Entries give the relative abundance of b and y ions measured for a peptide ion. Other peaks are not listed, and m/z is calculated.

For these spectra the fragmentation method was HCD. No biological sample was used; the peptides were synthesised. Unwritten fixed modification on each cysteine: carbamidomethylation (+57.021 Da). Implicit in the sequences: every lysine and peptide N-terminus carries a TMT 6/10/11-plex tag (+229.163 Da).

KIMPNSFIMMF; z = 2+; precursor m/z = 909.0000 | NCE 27
297.127;6 = y2
428.167;2 = y3
521.828;1 = b5^2
565.344;8 = b6^2
587.428;2 = b1
638.878;45 = b7^2
695.420;100 = b8^2
700.512;3 = b2
760.940;93 = b9^2
826.461;23 = b10^2
831.553;7 = b3
986.447;2 = y8
1042.648;2 = b5
1129.680;2 = b6
1276.749;4 = b7
1389.833;5 = b8
1520.873;2 = b9

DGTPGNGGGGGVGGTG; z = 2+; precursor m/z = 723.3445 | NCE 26
177.087;10 = y2
291.130;13 = y4
503.266;100 = b3
657.341;9 = b5
771.383;27 = b6
828.405;9 = b7
885.426;21 = b8
942.448;25 = b9
943.423;49 = y13
999.469;24 = b10
1056.491;59 = b11
1155.559;91 = b12
1212.581;19 = b13

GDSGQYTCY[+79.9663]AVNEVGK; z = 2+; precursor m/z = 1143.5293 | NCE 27
376.276;40 = y1
402.219;100 = b2
433.297;95 = y2
489.251;17 = b3
532.366;49 = y3
661.408;17 = y4
674.331;33 = b5
775.451;49 = y5
837.394;44 = b6
874.520;13 = y6
938.442;17 = b7
945.557;25 = y7
1188.586;8 = y8
1341.502;15 = b9
1348.617;11 = y9
1412.539;14 = b10
1449.665;28 = y10
1612.728;15 = y11
1754.693;10 = b13
1797.808;10 = y13
1853.761;17 = b14
1884.840;22 = y14

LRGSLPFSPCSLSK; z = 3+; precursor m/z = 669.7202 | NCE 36
322.208;4 = b4^2
343.254;11 = b1
376.276;68 = y1
378.750;14 = b5^2
412.231;7 = y5^2
427.276;50 = b6^2
460.757;50 = y6^2
463.308;100 = y2
499.355;4 = b2
500.811;46 = b7^2
504.273;7 = y7^2
544.327;71 = b8^2
576.392;46 = y3
643.409;7 = b4
663.424;100 = y4
672.868;18 = b10^2
716.384;14 = b11^2
756.493;29 = b5
772.926;4 = b12^2
823.455;54 = y5
920.507;86 = y6
1000.614;25 = b7
1007.539;21 = y7
1087.646;46 = b8
1154.608;7 = y8
1251.661;4 = y9

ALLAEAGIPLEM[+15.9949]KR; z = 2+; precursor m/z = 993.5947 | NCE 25
175.119;9 = y1
301.207;11 = b1
414.291;20 = b2
527.375;35 = b3
598.413;27 = b4
630.371;13 = y9^2
679.412;17 = y3
727.455;42 = b5
798.492;41 = b6
808.455;5 = y4
843.495;12 = y13^2
855.514;23 = b7
906.539;11 = b13^2
968.598;96 = b8
1018.592;100 = y6
1131.676;7 = y7
1188.697;33 = y8
1259.734;30 = y9
1307.777;15 = b11
1388.777;18 = y10
1459.814;21 = y11
1572.898;8 = y12

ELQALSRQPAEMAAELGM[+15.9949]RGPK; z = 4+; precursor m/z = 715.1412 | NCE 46
237.168;9 = y2^2
343.729;15 = y4^2
359.213;82 = b1
376.276;54 = y1
469.255;2 = y11^3
472.297;52 = b2
473.328;60 = y2
502.300;3 = y7^2
514.309;28 = b7^2
530.350;66 = y3
578.338;15 = b8^2
600.355;88 = b3
626.864;4 = b9^2
662.383;12 = b10^2
671.393;100 = b4
686.451;2 = y4
726.904;63 = b11^2
784.477;44 = b5
792.424;25 = b12^2
827.943;25 = b13^2
863.461;17 = b14^2
871.509;16 = b6
927.983;12 = b15^2
984.525;7 = b16^2
1013.035;2 = b17^2
1241.641;8 = b21^2
1452.801;3 = b11

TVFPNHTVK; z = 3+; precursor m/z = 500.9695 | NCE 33
331.218;7 = b1
357.229;24 = y4^2
376.276;54 = y1
430.286;29 = b2
462.777;8 = y6^2
463.258;31 = b6^2
475.344;100 = y2
513.782;23 = b7^2
536.311;2 = y7^2
563.316;2 = b8^2
576.392;99 = y3
577.355;64 = b3
674.407;5 = b4
713.451;10 = y4
788.450;71 = b5
827.494;3 = y5
924.546;1 = y6
925.509;1 = b6

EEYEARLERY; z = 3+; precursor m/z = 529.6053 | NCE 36
182.081;8 = y1
290.658;1 = y4^2
338.182;11 = y2
359.213;18 = b1
368.709;1 = y5^2
404.227;100 = y6^2
467.225;12 = y3
468.749;15 = y7^2
488.255;77 = b2
504.253;16 = b6^2
550.280;18 = y8^2
560.795;3 = b7^2
580.309;33 = y4
614.801;16 = y9^2
625.317;31 = b8^2
651.319;58 = b3
780.361;87 = b4
851.398;7 = b5

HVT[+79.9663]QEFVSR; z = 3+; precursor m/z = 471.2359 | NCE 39
175.119;26 = y1
184.118;12 = b1^2
233.652;1 = b2^2
254.648;1 = y4^2
262.151;22 = y2
361.219;27 = y3
367.229;100 = b1
466.298;18 = b2
508.288;38 = y4
637.330;24 = y5
647.312;2 = b3
765.389;7 = y6

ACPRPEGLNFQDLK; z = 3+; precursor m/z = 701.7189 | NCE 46
301.207;65 = b1
357.700;7 = b4^2
376.276;92 = y1
461.238;100 = b2
470.747;14 = b6^2
489.360;69 = y2
499.258;7 = b7^2
555.800;5 = b8^2
558.291;9 = b3
604.387;24 = y3
612.821;21 = b9^2
714.392;8 = b4
732.445;12 = y4
750.385;3 = b11^2
807.898;16 = b12^2
879.514;7 = y5
940.487;9 = b6
993.557;4 = y6
1224.636;8 = b9